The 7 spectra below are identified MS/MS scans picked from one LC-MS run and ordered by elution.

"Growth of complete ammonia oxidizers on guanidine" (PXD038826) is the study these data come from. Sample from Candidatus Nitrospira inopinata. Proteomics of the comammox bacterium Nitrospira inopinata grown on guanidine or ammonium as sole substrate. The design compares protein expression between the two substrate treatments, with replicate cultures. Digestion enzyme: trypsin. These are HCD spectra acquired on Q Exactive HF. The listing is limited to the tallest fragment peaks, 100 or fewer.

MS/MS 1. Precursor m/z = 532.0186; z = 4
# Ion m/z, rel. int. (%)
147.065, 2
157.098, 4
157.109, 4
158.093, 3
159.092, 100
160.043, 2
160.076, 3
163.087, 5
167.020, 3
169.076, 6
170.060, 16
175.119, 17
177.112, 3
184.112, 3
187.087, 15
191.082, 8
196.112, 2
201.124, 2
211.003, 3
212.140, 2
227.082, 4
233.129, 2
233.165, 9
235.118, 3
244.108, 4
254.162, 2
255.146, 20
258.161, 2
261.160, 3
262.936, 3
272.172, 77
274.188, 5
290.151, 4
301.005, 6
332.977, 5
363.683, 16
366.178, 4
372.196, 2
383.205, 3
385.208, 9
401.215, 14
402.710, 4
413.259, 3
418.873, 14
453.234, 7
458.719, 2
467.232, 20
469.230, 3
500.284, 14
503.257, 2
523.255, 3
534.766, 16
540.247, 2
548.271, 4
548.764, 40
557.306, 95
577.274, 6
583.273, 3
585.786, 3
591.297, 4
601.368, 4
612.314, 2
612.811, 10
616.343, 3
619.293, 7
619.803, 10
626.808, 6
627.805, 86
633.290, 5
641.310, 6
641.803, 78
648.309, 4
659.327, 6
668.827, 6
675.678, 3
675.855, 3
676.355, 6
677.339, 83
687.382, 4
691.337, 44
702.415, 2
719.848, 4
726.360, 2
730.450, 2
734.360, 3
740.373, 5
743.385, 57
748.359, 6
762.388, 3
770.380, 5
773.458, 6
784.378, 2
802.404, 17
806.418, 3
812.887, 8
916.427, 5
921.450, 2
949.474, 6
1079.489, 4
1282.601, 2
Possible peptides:
  RFTNEREYWVWGVEPR picked at isotope +1	confident, 99%
Peaks accounted for:
mz,ion
157.10,internal GV
157.11,y_1-H2O+
158.09,y_1-NH3+
159.09,Imm-W
175.12,y_1+
244.11,internal WG
254.16,y_2-H2O+
255.15,y_2-NH3+
272.17,y_2+
363.68,y_6-NH3++
366.18,b_8+++
372.20,y_6++
383.21,y_3-H2O+
401.22,y_3+
402.71,b_6++
458.72,b_7-NH3++
467.23,b_7++
500.28,y_4+
523.26,b_11+++
540.25,b_8-NH3++
548.76,b_8++
557.31,y_5+
633.29,b_9-NH3++
641.80,b_9++
648.31,b_5+
691.34,b_10++
726.36,y_6-NH3+
743.39,y_6+
784.38,b_11++
812.89,b_12++
916.43,b_7-NH3+
1079.49,b_8-NH3+
1282.60,b_9+

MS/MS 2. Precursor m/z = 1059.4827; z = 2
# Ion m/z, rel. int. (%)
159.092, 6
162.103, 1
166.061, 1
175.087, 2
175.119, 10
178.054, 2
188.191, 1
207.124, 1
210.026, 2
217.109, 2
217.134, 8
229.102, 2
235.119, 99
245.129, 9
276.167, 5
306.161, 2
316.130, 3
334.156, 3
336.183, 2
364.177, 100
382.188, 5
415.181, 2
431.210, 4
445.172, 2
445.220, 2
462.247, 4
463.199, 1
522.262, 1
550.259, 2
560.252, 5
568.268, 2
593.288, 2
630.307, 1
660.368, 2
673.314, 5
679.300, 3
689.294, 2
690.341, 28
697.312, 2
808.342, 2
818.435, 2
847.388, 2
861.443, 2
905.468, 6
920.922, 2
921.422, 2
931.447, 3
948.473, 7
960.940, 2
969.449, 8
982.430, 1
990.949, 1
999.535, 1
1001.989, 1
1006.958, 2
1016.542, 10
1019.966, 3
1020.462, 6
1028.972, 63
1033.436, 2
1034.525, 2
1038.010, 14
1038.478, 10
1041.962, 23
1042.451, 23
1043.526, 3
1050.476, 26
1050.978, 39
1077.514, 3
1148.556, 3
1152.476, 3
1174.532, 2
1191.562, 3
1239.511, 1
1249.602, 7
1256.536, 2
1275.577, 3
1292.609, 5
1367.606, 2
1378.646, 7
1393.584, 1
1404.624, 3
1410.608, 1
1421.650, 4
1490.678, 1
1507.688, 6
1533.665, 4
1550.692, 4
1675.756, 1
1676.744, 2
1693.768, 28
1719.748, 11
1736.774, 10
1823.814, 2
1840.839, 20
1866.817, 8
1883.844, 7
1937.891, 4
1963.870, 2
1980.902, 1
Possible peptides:
  HPFWEETNESK[Carbamyl]PMWTR	probable, 90%
Peaks accounted for:
mz,ion
159.09,Imm-W
175.12,y_1+
207.12,a_2+
217.11,b_2-H2O+
217.13,internal PF-CO
229.10,internal PM
235.12,b_2+
245.13,internal PF
276.17,y_2+
306.16,internal FW-CO
316.13,internal WE
334.16,internal FW
364.18,b_3-H2O+
382.19,b_3+
415.18,internal PMW
431.21,internal PFW
445.17,internal WEE
445.22,y_3-NH3+
462.25,y_3+
463.20,internal FWE
550.26,b_4-H2O+
560.25,internal PFWE
568.27,b_4+
593.29,y_4+
673.31,y_5-NH3+
679.30,b_5-H2O+
689.29,internal PFWEE
690.34,y_5+
697.31,b_5+
808.34,b_6-H2O+
861.44,y_6+
931.45,y_7-NH3+
948.47,y_7+
982.43,y_15-NH3++
990.95,y_15++
1050.48,precursor-H2O++
1050.98,precursor-H2O++ 13C
1077.51,y_8+
1152.48,b_9-H2O+
1174.53,y_9-NH3+
1191.56,y_9+
1239.51,b_10-H2O+
1275.58,y_10-NH3+
1292.61,y_10+
1404.62,y_11-NH3+
1410.61,b_11-H2O+
1421.65,y_11+
1533.67,y_12-NH3+
1550.69,y_12+
1719.75,y_13-NH3+
1736.77,y_13+
1866.82,y_14-NH3+
1883.84,y_14+
1963.87,y_15-NH3+
1980.90,y_15+

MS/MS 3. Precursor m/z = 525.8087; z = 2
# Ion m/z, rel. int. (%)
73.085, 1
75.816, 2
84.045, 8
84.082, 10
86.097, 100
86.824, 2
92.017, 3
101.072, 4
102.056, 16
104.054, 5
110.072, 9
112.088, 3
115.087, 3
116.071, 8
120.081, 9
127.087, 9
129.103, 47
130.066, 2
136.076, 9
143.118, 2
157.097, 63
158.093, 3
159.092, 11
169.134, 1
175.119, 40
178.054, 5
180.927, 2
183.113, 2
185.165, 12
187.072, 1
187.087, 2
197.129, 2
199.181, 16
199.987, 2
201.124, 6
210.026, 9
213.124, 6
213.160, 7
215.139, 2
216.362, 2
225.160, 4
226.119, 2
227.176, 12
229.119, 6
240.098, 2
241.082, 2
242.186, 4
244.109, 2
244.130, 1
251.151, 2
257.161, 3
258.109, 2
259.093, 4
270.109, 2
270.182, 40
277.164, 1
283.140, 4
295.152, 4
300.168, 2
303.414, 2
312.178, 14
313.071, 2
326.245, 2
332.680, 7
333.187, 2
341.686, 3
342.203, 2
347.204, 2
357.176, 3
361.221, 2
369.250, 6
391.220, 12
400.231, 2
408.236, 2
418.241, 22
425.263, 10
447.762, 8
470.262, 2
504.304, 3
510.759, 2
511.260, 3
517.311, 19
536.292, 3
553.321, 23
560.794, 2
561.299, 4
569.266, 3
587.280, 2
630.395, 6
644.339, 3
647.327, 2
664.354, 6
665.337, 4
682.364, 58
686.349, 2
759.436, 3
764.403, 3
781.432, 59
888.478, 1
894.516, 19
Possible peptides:
  [Carbamyl]-LLVEQLHR	probable, 90%
Peaks accounted for:
mz,ion
84.05,Imm-E-H2O
86.10,Imm-L/I
101.07,Imm-Q
102.06,Imm-E
110.07,Imm-H
112.09,Imm-R-NH3
129.10,a_1+
157.10,b_1+
158.09,y_1-NH3+
175.12,y_1+
185.17,internal LV-CO
201.12,internal VE-CO
213.16,internal LV
229.12,internal VE
240.10,internal EQ-H2O
242.19,a_2+
251.15,internal LH
258.11,internal EQ
270.18,b_2+
277.16,y_4++
295.15,y_2-NH3+
312.18,y_2+
332.68,y_5-H2O++
341.69,y_5++
342.20,internal LVE
357.18,internal VEQ
369.25,b_3+
391.22,y_6++
408.24,y_3-NH3+
425.26,y_3+
447.76,y_7++
470.26,internal LVEQ
536.29,y_4-NH3+
553.32,y_4+
664.35,y_5-H2O+
665.34,y_5-NH3+
682.36,y_5+
764.40,y_6-NH3+
781.43,y_6+
894.52,y_7+

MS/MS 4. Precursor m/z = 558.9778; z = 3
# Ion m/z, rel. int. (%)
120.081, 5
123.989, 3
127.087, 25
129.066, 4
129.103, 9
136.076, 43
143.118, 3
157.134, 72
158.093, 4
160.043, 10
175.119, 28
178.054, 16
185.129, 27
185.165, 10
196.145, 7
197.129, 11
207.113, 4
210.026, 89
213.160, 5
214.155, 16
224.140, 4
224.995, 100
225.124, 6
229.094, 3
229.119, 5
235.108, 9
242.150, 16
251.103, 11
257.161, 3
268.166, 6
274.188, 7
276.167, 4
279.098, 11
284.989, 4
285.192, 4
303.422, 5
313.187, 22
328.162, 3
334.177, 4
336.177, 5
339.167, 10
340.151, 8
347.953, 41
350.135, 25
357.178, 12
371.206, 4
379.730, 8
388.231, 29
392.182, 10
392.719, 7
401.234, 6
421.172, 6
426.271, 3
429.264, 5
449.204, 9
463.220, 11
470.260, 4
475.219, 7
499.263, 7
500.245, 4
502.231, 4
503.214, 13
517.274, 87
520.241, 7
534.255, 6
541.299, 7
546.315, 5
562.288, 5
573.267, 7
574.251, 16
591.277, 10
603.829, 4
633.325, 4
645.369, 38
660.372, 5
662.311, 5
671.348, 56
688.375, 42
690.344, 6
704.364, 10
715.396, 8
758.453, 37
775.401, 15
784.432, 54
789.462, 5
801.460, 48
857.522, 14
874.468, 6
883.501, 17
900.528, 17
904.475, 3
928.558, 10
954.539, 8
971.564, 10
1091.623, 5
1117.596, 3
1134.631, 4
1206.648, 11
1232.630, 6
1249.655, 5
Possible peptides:
  ALQIDYAVLK[Carbamyl]ENVR	probable, 90%
Peaks accounted for:
mz,ion
136.08,Imm-Y
157.13,a_2+
158.09,y_1-NH3+
175.12,y_1+
185.13,b_2+
185.17,internal VL-CO
207.11,internal YA-CO
213.16,internal VL
214.16,internal LQ-CO
229.12,internal ID
235.11,internal YA
242.15,internal LQ
251.10,internal DY-CO
257.16,y_2-NH3+
274.19,y_2+
279.10,internal DY
285.19,a_3+
313.19,b_3+
334.18,internal YAV
336.18,y_5-NH3++
350.14,internal DYA
357.18,internal QID
371.21,y_3-NH3+
388.23,y_3+
392.18,internal IDY
392.72,y_6-NH3++
401.23,y_6++
426.27,b_4+
449.20,internal DYAV
463.22,internal IDYA
470.26,internal LQID
499.26,y_4-H2O+
500.25,y_4-NH3+
517.27,y_4+
520.24,internal QIDY
541.30,b_5+
671.35,y_5-NH3+
688.38,y_5+
704.36,b_6+
775.40,b_7+
784.43,y_6-NH3+
801.46,y_6+
874.47,b_8+
883.50,y_7-NH3+
900.53,y_7+
954.54,y_8-NH3+
971.56,y_8+
1117.60,y_9-NH3+
1134.63,y_9+
1232.63,y_10-NH3+
1249.66,y_10+

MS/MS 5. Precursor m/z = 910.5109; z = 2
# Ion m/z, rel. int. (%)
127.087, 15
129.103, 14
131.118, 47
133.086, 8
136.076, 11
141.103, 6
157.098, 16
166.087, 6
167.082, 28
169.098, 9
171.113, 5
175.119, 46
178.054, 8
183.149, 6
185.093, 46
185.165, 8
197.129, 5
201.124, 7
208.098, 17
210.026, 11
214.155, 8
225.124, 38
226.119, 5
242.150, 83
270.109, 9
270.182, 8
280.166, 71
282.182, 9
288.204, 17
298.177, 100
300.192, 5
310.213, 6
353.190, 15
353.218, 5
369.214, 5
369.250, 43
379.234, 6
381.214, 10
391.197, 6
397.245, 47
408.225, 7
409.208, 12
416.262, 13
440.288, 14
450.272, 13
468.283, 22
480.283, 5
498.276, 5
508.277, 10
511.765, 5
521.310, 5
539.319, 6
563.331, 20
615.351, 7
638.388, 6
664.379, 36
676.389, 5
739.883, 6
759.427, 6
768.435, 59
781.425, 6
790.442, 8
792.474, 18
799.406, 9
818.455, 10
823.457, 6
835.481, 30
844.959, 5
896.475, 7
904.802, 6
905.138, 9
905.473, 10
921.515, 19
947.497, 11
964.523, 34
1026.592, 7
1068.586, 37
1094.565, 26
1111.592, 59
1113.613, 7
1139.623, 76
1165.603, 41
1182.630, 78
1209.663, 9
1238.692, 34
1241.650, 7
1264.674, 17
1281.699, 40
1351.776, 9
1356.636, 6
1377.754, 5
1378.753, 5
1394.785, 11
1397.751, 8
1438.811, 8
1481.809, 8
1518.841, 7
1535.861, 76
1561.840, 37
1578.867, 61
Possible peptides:
  IQPSLVAFEK[Carbamyl]TFQLR	probable, 90%
Peaks accounted for:
mz,ion
157.10,internal PS-CO
167.08,internal PS-H2O
171.11,internal VA
175.12,y_1+
185.09,internal PS
201.12,internal SL
214.16,a_2+
225.12,b_2-NH3+
226.12,internal QP
242.15,b_2+
280.17,internal PSL-H2O
282.18,internal SLV-H2O
288.20,y_2+
298.18,internal PSL
300.19,internal SLV
397.25,internal PSLV
408.23,b_4-H2O+
409.21,b_4-NH3+
416.26,y_3+
468.28,internal PSLVA
521.31,b_5-H2O+
539.32,b_5+
563.33,y_4+
615.35,internal PSLVAF
638.39,b_6+
664.38,y_5+
781.43,y_13-NH3++
818.46,y_6-NH3+
823.46,b_14++
835.48,y_6+
844.96,y_14-H2O++
947.50,y_7-NH3+
964.52,y_7+
1094.57,y_8-NH3+
1111.59,y_8+
1165.60,y_9-NH3+
1182.63,y_9+
1264.67,y_10-NH3+
1281.70,y_10+
1377.75,y_11-NH3+
1378.75,y_11-NH3+ 13C
1394.79,y_11+
1481.81,y_12+
1561.84,y_13-NH3+
1578.87,y_13+

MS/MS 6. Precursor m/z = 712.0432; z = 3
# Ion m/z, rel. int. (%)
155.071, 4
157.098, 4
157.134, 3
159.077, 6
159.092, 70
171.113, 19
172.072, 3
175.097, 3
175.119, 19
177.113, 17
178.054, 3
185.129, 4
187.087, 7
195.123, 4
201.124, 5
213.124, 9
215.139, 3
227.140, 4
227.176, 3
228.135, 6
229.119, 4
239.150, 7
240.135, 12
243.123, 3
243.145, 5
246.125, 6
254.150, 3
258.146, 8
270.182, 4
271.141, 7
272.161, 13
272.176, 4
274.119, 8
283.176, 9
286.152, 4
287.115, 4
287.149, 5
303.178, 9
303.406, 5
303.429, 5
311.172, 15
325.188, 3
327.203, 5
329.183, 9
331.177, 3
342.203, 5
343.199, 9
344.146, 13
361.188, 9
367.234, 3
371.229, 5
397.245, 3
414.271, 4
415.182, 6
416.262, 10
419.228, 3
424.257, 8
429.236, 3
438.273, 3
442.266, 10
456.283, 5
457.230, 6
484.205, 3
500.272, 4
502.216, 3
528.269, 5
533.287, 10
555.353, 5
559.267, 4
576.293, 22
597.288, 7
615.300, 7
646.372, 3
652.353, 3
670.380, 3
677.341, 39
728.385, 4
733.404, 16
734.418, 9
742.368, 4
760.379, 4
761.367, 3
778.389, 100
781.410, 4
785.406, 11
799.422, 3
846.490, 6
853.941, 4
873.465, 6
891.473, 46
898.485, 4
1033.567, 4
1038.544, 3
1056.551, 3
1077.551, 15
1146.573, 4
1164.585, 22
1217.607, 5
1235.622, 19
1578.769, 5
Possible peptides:
  AVSALLDDIASWLTTC[Carbamidomethyl]LQR picked at isotope +1	confident, 99%
Peaks accounted for:
mz,ion
157.13,internal AL-CO
159.08,internal SA
159.09,Imm-W
171.11,b_2+
175.12,y_1+
185.13,internal AL
201.12,internal LD-CO
215.14,internal LT
227.18,internal LL
229.12,internal LD
240.14,b_3-H2O+
246.13,internal SW-CO
254.15,internal SAL-H2O
258.15,b_3+
272.16,internal SAL
274.12,internal SW
286.15,y_2-NH3+
303.18,y_2+
311.17,b_4-H2O+
329.18,b_4+
342.20,internal LLD
344.15,internal LDD
371.23,internal VSAL
414.27,a_5+
415.18,internal DDIA
416.26,y_3+
424.26,b_5-H2O+
442.27,b_5+
457.23,internal LLDD
555.35,b_6+
559.27,y_4-NH3+
576.29,y_4+
670.38,b_7+
677.34,y_5+
760.38,y_6-H2O+
761.37,y_6-NH3+
778.39,y_6+
785.41,b_8+
873.47,y_7-H2O+
891.47,y_7+
898.49,b_9+
1038.54,b_11-H2O+
1056.55,b_11+
1077.55,y_8+
1146.57,y_9-H2O+
1164.59,y_9+
1217.61,y_10-H2O+
1235.62,y_10+
1578.77,y_13+

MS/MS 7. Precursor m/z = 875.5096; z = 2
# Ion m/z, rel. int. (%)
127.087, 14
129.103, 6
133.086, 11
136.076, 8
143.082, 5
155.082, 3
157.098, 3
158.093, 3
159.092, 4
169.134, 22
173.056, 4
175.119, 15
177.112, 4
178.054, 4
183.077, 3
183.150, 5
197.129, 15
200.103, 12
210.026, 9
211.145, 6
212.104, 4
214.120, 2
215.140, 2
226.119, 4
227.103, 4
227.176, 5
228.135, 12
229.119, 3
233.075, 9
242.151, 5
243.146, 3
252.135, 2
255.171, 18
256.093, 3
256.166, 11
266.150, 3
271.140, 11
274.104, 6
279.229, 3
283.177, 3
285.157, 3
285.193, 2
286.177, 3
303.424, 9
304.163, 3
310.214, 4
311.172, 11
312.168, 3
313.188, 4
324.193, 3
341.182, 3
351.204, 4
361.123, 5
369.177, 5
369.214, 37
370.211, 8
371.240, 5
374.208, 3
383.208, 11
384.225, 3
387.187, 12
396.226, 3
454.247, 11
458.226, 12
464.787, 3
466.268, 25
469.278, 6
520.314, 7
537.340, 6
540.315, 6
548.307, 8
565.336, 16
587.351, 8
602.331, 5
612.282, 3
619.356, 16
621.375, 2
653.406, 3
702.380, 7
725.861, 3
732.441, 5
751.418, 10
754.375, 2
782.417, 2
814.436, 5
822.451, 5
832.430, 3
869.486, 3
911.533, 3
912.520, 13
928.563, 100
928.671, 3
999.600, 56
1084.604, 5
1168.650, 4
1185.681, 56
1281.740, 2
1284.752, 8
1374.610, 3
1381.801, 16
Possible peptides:
  [Formyl]-LINPVWAPVLPVFTR	probable, 90%
Peaks accounted for:
mz,ion
158.09,y_1-NH3+
159.09,Imm-W
169.13,internal PV-CO
175.12,y_1+
183.15,internal LP-CO
197.13,internal PV
211.15,internal LP
212.10,internal NP
227.18,a_2+
228.14,internal IN
255.17,b_2+
310.21,internal PVL
311.17,internal NPV
351.20,b_3-H2O+
369.21,b_3+
383.21,internal PVW
454.25,internal PVWA
464.79,y_8++
466.27,b_4+
537.34,a_5+
548.31,b_5-NH3+
565.34,b_5+
602.33,y_5-NH3+
619.36,y_5+
653.41,internal PVLPVF
732.44,y_6+
751.42,b_6+
822.45,b_7+
911.53,y_8-NH3+
928.56,y_8+
999.60,y_9+
1168.65,y_10-NH3+
1185.68,y_10+
1284.75,y_11+
1381.80,y_12+